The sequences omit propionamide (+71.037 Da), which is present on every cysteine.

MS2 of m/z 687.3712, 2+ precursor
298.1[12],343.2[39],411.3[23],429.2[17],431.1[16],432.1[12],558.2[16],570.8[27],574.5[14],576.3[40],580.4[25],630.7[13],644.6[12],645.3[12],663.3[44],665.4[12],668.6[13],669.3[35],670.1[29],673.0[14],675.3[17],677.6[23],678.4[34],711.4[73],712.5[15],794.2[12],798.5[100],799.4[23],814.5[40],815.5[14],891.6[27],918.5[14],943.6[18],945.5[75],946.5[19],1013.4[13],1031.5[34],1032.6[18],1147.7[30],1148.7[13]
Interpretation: DVTLFSPSALPAR (99%)
Modified residues: none; Matched intensity: 61%; Cleavages seen: 6 of 12; Measured neutral mass: 1372.728 Da
Labelled peaks: y8 at 798.5, y9 at 945.5, y7 at 711.4, b6 at 663.3, b5 at 576.3, y3 at 343.2, precursor-H2O 2+ at 678.4, b10 at 1031.5, y11 2+ at 580.4, b4-H2O at 411.3, y8 isotope at 799.4, y9 isotope at 946.5, b10 isotope at 1032.6, b4 at 429.2, y7 isotope at 712.5, b9 at 918.5, b10-H2O at 1013.4, b6-H2O at 645.3, b3-H2O at 298.1

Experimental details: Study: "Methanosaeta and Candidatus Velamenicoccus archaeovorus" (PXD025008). Metaproteomics of a methanogenic limonene-degrading enrichment culture containing Methanosaeta and the Omnitrophica (OP3) epibiont Candidatus Velamenicoccus archaeovorus, to study its predatory metabolism. Two replicate cultures were split by differential centrifugation into three cell fractions (10kS cells, 100S aggregates, 100S cells), each separated by SDS-PAGE into 10 gel slices. Sample conditions: run type: fraction series; organism: Methanosaeta and Candidatus Velamenicoccus archaeovorus (enrichment culture); material: cells; medium: methanogenic medium with limonene as carbon source; fraction: gel slice 01. Digestion was done with trypsin. Acquisition: CID on LTQ Orbitrap Velos. Fragment tolerance: 0.5 m/z.